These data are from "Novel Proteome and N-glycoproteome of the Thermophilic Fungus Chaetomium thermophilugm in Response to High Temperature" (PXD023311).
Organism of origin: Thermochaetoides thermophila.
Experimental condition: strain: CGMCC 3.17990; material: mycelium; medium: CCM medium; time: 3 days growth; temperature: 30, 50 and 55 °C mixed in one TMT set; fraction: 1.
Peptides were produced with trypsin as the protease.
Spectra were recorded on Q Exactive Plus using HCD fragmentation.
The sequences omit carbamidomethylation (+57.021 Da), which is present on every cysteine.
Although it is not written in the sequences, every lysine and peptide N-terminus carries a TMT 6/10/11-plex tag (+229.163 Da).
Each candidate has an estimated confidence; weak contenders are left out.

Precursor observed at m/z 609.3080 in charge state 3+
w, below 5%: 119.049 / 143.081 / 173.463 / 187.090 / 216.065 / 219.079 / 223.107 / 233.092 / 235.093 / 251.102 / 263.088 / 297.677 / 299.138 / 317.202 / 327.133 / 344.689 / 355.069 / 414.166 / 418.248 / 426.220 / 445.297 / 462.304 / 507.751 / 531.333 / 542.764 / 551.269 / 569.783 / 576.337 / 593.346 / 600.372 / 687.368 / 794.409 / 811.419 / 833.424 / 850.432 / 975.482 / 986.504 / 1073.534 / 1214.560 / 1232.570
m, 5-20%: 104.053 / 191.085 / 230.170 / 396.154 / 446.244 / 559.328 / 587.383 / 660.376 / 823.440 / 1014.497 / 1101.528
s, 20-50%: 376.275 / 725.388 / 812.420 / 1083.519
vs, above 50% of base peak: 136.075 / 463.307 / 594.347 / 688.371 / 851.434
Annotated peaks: b4 = 688.37; y2 = 463.31; imm. Y = 136.08; b5 = 851.43; y3 = 594.35; y5 = 812.42; y1 = 376.28; b7-H2O = 1083.52; y4 = 725.39; imm. M = 104.05; b7 = 1101.53; b3 = 559.33; b6 = 1014.50; b2 = 446.24; intact tag = 230.17; a5 = 823.44; int YYS-H2O = 396.15; a4 = 660.38; int SM-CO = 191.09; int YS-H2O = 233.09; int SM = 219.08; y3-H2O = 576.34; a6 = 986.50; int YS = 251.10; y6 = 975.48; int YY-CO = 299.14; int MM-CO = 235.09; y5-H2O = 794.41; b5-H2O = 833.42; a3 = 531.33; a7 = 1073.53; b8 = 1232.57; y2-H2O = 445.30; y3²⁺ = 297.68; b8-H2O = 1214.56; int YS-CO = 223.11; b1 = 317.20; int YYS = 414.17; int YY = 327.13; a2 = 418.25; int MM = 263.09
Best candidate: SELEYYSMMSK
Chance of being right: 99%
Mods: only the fixed ones
Monoisotopic mass: 1824.9044 Da
Precursor mass error: -1.2 ppm
Share of listed intensity explained: 93%
Bond coverage: 10 of 10
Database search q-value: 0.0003
Protein match: 60S ribosomal protein l30-like protein (CTHT_0063820, G0SEI0)
Protein positions: 57-67
Taxon: Chaetomium thermophilum
Precursor neutral mass: 1824.902 Da